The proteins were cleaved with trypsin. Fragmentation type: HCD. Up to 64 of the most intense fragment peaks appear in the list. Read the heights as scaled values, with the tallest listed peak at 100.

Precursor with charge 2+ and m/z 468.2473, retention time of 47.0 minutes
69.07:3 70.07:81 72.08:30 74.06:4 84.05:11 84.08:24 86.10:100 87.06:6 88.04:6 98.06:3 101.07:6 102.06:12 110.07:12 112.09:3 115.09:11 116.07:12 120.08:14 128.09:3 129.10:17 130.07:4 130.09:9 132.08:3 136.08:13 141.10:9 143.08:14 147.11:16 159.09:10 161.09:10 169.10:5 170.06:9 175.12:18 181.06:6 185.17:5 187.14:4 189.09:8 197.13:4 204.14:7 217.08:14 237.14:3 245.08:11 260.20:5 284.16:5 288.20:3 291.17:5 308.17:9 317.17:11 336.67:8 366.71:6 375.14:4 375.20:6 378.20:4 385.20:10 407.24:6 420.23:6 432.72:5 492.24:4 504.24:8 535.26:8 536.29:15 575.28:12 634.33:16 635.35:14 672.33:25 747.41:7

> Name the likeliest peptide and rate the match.
STIVDC(+57.02)LK
Confidence: 99%

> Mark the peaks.
72.08 V immonium, 74.06 T immonium, 84.08 K-NH3 immonium, 86.10 L/I immonium, 88.04 D immonium, 129.10 y1-H2O, 130.09 y1-NH3, 147.11 y1, 161.09 a2, 189.09 b2, 260.20 y2, 284.16 b3-H2O, 375.14 internal VDC(+57.02), 420.23 y3, 535.26 y4, 634.33 y5, 747.41 y6
Looks chimeric with: GIHVEVPPAEAER, 3+, precursor 468.58. Ions: 175.12 y1, 308.17 b3, 375.20 y3, 407.24 b4, 504.24 y4, 536.29 b5, 575.28 y5, 672.33 y6